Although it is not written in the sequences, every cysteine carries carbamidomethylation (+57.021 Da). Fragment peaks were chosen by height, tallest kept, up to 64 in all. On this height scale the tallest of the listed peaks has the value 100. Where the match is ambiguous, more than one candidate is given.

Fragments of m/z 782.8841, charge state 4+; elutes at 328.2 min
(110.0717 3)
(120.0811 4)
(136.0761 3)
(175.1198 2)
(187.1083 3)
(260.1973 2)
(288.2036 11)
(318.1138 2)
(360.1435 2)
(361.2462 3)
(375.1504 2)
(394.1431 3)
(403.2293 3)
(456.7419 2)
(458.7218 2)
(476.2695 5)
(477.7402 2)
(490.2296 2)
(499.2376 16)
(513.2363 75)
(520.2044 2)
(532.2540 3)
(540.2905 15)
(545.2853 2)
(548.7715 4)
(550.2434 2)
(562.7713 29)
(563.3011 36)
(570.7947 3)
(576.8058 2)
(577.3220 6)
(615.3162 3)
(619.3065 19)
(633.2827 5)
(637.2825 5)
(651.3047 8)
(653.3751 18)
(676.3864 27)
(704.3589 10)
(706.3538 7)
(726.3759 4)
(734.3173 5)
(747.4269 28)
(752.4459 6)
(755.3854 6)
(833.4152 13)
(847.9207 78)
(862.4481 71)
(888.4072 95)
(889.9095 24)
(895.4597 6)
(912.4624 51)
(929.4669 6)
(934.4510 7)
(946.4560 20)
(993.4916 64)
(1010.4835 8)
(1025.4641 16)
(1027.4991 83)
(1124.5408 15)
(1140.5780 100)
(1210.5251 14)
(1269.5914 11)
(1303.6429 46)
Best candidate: TRVEESGEHVILGTGEMYLDCVLHDLR - 99%
Modifications: only the fixed ones
Chemical formula: C133H214N38O45S2
Precursor error: +0.2 ppm
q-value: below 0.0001
Observed mass: 3127.507 Da
Order not shown by the fragments: T1-E5, S6-E8, T14-E16
Assigned peaks: 110.0717 [Imm-H], 136.0761 [Imm-Y], 175.1198 [y1], 288.2036 [y2], 318.1138 [int(GEM)], 403.2293 [y3], 456.7419 [y7(2+)], 513.2363 [b9(2+)], 540.2905 [y4], 562.7713 [b10(2+)], 570.7947 [y9(2+)], 615.3162 [b5], 619.3065 [b11(2+)], 653.3751 [y5], 704.3589 [b13(2+)], 752.4459 [y6], 847.9207 [b16(2+)], 888.4072 [b8], 889.9095 [y15(2+)], 895.4597 [y7-NH3], 912.4624 [y7], 946.4560 [y16(2+)], 1010.4835 [y8-NH3], 1025.4641 [b9], 1027.4991 [y8], 1124.5408 [b10], 1140.5780 [y9], 1303.6429 [y10]

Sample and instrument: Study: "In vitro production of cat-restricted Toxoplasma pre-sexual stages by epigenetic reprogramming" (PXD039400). Species listed for the study: Homo sapiens and Toxoplasma gondii RH. Sample conditions: strain: RH AP2XII-1 mAID / AP2XI-2 mAID; material: infected human foreskin fibroblast cells; genotype: AP2XII-1 and AP2XI-2 conditional double knockdown (auxin-inducible degron); treatment: indole-3-acetic acid (AP2 depletion); time: 48 h; medium: DMEM with 10% fetal bovine serum. Digestion enzyme: trypsin. Spectra from Q Exactive HF.